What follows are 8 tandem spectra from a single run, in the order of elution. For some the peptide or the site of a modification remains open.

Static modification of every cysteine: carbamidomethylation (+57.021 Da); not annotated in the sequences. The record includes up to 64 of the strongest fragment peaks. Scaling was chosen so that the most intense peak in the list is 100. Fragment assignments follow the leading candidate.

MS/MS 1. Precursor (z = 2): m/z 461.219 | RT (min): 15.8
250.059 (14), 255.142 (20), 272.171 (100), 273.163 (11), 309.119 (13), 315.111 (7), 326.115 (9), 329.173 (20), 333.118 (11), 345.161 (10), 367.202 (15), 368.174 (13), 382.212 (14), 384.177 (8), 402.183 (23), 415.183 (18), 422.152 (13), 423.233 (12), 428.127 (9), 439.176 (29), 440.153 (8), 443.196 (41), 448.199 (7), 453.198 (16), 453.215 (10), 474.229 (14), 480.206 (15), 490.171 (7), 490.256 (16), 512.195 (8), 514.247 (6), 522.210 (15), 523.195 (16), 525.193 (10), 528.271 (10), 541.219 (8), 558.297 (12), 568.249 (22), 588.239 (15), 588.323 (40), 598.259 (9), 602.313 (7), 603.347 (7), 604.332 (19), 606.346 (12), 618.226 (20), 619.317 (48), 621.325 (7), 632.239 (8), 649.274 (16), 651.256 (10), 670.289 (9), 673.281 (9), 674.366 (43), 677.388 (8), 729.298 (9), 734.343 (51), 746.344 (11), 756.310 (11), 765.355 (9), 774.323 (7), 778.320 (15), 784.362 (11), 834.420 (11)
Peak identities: nothing assigned
Proposed peptide: none found
Observed mass: 920.423 Da

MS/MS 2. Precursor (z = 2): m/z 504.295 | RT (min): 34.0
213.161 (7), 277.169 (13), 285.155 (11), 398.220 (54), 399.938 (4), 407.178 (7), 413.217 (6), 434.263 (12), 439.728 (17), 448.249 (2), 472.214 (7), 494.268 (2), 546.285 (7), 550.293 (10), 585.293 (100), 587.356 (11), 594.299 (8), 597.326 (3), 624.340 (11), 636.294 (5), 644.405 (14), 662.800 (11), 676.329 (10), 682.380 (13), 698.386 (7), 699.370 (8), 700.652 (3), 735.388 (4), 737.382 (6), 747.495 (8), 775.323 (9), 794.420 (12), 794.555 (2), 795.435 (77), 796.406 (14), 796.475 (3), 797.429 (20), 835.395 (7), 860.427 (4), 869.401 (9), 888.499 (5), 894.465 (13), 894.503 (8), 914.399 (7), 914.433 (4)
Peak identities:
472.21	y3
585.29	y4
797.43	y6
894.50	y7
Proposed peptide: LPIVIHCR (confidence 35%)
Observed mass: 1006.575 Da

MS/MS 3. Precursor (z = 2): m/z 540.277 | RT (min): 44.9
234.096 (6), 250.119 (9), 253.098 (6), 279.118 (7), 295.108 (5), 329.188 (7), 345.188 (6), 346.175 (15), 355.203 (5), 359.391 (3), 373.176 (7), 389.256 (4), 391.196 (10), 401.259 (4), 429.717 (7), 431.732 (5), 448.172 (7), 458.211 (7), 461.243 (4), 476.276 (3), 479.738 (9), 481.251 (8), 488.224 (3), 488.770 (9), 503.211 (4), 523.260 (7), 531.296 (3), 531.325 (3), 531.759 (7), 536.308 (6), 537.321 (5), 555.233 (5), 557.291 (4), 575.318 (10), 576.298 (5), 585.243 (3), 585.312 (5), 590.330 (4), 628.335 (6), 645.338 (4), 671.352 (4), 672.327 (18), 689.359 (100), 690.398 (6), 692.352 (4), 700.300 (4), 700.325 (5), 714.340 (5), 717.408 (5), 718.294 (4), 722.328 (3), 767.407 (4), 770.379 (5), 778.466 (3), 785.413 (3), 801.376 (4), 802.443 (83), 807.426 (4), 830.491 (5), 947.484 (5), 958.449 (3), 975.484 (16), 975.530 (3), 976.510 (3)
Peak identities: nothing assigned
Proposed peptide: no confident match
Observed mass: 1078.539 Da

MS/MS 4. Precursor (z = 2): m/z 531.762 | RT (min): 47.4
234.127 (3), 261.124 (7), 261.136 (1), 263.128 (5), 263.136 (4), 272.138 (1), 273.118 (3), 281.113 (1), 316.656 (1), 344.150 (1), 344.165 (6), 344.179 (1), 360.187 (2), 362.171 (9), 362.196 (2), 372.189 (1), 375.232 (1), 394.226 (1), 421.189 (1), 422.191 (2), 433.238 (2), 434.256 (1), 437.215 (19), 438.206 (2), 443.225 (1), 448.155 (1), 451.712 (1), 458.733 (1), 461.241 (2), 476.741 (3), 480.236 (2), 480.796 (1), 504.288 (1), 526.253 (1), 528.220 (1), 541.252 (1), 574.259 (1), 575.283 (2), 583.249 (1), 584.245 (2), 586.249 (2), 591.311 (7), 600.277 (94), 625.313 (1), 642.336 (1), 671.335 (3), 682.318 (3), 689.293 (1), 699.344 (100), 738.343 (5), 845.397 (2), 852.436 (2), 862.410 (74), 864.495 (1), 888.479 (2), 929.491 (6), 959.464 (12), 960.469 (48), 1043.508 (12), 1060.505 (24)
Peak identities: nothing assigned
Proposed peptide: unassigned
Observed mass: 1061.509 Da
Some peaks fit a peptide that may have been co-isolated: TPYVYFDR/2 at m/z 530.76, with b3 362.17, y3 437.22, b4 461.24, y4 600.28, y5 699.34, y6 862.41, y7 959.46

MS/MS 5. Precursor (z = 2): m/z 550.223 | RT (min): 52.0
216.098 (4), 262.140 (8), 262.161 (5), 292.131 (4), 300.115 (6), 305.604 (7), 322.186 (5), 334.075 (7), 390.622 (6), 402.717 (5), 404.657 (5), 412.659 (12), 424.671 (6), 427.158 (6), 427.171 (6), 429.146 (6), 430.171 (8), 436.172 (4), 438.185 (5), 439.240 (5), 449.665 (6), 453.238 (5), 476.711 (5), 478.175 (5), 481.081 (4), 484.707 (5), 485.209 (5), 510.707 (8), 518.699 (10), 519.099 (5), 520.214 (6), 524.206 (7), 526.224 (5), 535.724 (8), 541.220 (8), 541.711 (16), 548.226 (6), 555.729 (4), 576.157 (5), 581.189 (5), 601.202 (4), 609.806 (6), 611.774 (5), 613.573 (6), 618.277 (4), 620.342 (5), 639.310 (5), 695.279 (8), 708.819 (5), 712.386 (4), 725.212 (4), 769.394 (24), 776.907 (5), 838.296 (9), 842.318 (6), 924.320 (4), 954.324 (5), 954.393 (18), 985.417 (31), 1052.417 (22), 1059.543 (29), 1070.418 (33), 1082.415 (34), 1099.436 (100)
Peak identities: nothing assigned
Proposed peptide: unidentified
Observed mass: 1098.431 Da

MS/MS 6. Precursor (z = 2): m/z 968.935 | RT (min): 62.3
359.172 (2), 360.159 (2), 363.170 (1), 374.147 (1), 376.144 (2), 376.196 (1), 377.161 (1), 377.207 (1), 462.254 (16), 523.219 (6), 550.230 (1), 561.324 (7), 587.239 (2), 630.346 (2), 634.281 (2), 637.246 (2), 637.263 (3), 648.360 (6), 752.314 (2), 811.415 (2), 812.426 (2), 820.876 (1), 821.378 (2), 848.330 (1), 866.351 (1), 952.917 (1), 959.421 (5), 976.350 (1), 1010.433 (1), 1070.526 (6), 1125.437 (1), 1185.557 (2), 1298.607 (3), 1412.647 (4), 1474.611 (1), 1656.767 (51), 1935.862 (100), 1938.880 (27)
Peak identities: nothing assigned
Proposed peptide: not identified
Observed mass: 1935.855 Da

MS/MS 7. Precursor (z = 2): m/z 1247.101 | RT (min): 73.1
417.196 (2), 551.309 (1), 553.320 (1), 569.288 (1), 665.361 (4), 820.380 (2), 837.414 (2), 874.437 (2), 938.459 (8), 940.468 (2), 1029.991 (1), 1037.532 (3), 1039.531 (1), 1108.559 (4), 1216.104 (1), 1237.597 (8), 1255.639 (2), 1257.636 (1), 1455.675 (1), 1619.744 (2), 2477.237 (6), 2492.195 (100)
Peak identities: nothing assigned
Proposed peptide: unassigned
Observed mass: 2492.187 Da
Some peaks fit a peptide that may have been co-isolated: VTTDVAANTSNYFAVTGDNGSLFK/2 at m/z 1246.60, with b4 417.20, y6 665.36, y8 837.41, y9 938.46, y10 1037.53, y11 1108.56, y12 1255.64, b14 1455.68

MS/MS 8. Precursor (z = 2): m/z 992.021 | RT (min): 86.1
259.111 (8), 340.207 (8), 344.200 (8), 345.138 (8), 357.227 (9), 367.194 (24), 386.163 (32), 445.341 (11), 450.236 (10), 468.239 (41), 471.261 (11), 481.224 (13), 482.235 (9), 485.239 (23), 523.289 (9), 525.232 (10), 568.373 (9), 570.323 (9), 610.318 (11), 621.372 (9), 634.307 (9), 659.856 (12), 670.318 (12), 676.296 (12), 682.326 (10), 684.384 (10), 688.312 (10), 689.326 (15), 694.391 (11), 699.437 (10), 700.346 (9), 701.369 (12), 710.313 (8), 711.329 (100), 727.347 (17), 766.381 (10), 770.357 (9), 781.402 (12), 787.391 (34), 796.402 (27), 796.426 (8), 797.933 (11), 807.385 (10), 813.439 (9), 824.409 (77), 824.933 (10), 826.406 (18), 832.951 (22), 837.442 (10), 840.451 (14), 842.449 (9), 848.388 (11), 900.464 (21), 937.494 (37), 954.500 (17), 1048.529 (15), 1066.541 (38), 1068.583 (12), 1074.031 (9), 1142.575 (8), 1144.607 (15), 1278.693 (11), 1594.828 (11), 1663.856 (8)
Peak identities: nothing assigned
Proposed peptide: no confident match
Observed mass: 1982.027 Da

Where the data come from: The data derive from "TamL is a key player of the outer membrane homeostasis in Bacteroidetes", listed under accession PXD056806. Sample species: Flavobacterium johnsoniae. The sample: medium: CYE medium. Digestion enzyme: trypsin. Instrument: timsTOF Pro.